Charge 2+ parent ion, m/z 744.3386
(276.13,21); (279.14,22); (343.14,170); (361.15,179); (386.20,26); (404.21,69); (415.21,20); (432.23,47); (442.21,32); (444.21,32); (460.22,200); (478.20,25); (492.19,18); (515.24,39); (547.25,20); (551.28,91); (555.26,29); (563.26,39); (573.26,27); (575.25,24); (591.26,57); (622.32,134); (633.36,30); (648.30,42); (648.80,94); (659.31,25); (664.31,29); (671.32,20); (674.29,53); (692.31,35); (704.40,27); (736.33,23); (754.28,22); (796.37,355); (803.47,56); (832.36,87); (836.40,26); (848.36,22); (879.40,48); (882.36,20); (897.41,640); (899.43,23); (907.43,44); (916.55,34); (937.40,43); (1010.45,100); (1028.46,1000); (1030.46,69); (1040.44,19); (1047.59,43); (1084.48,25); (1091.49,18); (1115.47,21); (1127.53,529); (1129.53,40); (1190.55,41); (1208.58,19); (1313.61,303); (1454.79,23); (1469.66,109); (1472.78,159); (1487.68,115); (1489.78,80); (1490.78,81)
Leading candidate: SSWVMTC[Propionamide]AFEQK
P(correct): 0.90
Molecular formula: C65H98N16O20S2
Calculated mass: 1486.6585 Da
Bonds covered: 8 of 11
Neutral mass: 1486.663 Da
Order not fixed by the main ion series: E10-K12
Assignments: 343.14: b3-H2O | 361.15: b3 | 386.20: y3-H2O | 404.21: y3 | 432.23: a4 | 442.21: b4-H2O | 460.22: b4 | 551.28: y4 | 555.26: y9-H2O^2 | 573.26: b5-H2O | 591.26: b5 | 622.32: y5 | 648.30: y10-H2O^2 | 648.80: y10-NH3^2 | 664.31: a6 | 674.29: b6-H2O | 692.31: b6 | 796.37: y6 | 848.36: b7-H2O | 879.40: y7-H2O | 897.41: y7 | 937.40: b8 | 1010.45: y8-H2O | 1028.46: y8 | 1084.48: b9 | 1127.53: y9 | 1313.61: y10

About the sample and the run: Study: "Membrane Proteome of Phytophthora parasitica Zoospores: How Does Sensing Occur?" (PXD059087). Origin (species): Phytophthora nicotianae. Conditions of this sample: material: zoospore flagella membrane fraction; time: zoospore stage; medium: V8 liquid medium, then 2% water agar for 7 days, zoospores released in water; extract: membrane-enriched (Mem-PER), SDS-PAGE gel band in-gel tryptic digest. Digestion: trypsin. The mass spectrometer used for acquisition was timsTOF Pro.